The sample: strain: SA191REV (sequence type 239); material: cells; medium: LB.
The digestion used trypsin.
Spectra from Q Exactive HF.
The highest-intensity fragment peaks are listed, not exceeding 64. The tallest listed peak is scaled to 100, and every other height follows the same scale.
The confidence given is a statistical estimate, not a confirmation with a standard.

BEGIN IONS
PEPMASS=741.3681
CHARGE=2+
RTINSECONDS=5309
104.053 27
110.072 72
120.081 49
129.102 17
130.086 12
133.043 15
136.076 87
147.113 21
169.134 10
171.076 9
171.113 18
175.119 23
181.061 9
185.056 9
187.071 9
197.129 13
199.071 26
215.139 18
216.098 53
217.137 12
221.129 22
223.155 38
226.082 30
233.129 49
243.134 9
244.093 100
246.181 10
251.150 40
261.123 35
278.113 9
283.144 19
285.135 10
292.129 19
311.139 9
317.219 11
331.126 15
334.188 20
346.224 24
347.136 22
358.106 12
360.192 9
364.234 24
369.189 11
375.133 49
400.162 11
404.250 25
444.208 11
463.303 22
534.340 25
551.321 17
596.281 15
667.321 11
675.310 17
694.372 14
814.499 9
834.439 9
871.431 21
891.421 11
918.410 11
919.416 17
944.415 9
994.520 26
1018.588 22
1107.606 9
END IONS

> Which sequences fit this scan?
#1 NEMLSENLFSAVK [almost certain]

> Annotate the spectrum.
104.053 = imm(M); 120.081 = imm(F); 129.102 = y1-H2O; 130.086 = y1-NH3; 147.113 = y1; 216.098 = a2; 226.082 = b2-H2O; 244.093 = b2; 246.181 = y2; 317.219 = y3; 331.126 = internal SEN; 347.136 = a3; 358.106 = b3-NH3; 375.133 = b3; 404.250 = y4; 444.208 = internal LSEN; 551.321 = y5; 994.520 = y9; 1107.606 = y10
Further peaks fit a co-eluting peptide: HIIVAC(cam)EGNPYVPVHFDASV [z=3] - 251.150 = b2; 364.234 = b3; 463.303 = b4; 534.340 = b5; 675.310 = y6; 694.372 = b6; 871.431 = y8